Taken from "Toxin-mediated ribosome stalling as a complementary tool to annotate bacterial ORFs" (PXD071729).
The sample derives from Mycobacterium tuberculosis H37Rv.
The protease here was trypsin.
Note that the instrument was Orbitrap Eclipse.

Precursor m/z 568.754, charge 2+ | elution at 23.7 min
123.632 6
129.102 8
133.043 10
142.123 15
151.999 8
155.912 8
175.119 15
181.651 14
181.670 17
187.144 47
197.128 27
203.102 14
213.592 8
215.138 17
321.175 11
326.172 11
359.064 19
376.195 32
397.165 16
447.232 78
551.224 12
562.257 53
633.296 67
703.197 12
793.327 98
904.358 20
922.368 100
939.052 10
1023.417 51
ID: ITEC[+57.0215]ADAGSGR
Match probability: 0.99
PTMs: carbamidomethylation on C4; Molecular formula: C43H73N15O19S; Monoisotopic mass: 1135.4928 Da; Share of listed intensity explained: 80%; Backbone bonds with an ion: 8 of 10; Protein match: Lon N-terminal domain-containing protein (Rv0434, P96280); Measured neutral mass: 1135.493 Da; Stretches of unproven order: G8-G10
Fragment assignments:
123.632 6 ?
129.102 8 ?
133.043 10 C(cam) immonium
142.123 15 ?
151.999 8 ?
155.912 8 ?
175.119 15 y1
181.651 14 ?
181.670 17 ?
187.144 47 a2
197.128 27 b2-18
203.102 14 ?
213.592 8 ?
215.138 17 b2
321.175 11 ?
326.172 11 b3-18
359.064 19 ?
376.195 32 y4
397.165 16 y8^2+
447.232 78 y5
551.224 12 ?
562.257 53 y6
633.296 67 y7
703.197 12 ?
793.327 98 y8
904.358 20 y9-18
922.368 100 y9
939.052 10 ?
1023.417 51 y10